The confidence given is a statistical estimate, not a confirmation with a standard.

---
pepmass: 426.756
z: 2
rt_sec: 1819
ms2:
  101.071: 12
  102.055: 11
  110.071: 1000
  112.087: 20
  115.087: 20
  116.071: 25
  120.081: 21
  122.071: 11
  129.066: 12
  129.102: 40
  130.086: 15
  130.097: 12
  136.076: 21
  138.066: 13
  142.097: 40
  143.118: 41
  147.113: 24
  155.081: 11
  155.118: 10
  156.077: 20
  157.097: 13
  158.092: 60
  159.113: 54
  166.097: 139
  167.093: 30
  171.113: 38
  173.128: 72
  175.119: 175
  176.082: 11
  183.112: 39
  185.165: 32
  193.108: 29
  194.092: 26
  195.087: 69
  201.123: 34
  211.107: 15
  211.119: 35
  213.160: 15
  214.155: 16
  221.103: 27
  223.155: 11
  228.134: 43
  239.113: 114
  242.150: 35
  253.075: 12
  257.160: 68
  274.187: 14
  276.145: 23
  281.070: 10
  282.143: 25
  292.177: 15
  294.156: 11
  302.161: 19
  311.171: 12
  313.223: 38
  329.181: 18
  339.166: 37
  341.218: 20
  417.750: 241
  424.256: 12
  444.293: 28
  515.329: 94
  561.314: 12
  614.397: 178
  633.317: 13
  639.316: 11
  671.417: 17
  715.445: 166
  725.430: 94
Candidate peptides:
* HTVAGIVR: 99%
Theoretical neutral mass: 851.4977 Da | Explained intensity: 71% | Bonds covered: 6 of 7 | Taxon: Brugia malayi | Precursor neutral mass: 851.497 Da | Stretches of unproven order: G5-I6
Assignments: 101.071 is int(AG-CO); 110.071 is imm H; 112.087 is imm R-NH3; 129.066 is int(AG); 143.118 is int(VA-CO); 158.092 is y1-NH3; 171.113 is int(VA); 173.128 is int(TV-CO); 175.119 is y1; 183.112 is int(TV-H2O); 185.165 is int(IV-CO); 201.123 is int(TV); 211.119 is a2; 213.160 is int(IV); 221.103 is b2-H2O; 228.134 is int(VAG); 239.113 is b2; 242.150 is int(AGI); 257.160 is y2-NH3; 274.187 is y2; 329.181 is int(TVAG); 341.218 is int(VAGI); 417.750 is prec-H2O++; 444.293 is y4; 515.329 is y5; 561.314 is b6-H2O; 614.397 is y6; 715.445 is y7

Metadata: Sample source (organism): Brugia malayi. Sample conditions: material: microfilariae; time: microfilariae; treatment: PNGase F deglycosylation in 18O water; extract: total tryptic peptides (no enrichment). Proteins were cut into peptides with trypsin. Mass spectrometer Q Exactive, fragmentation HCD.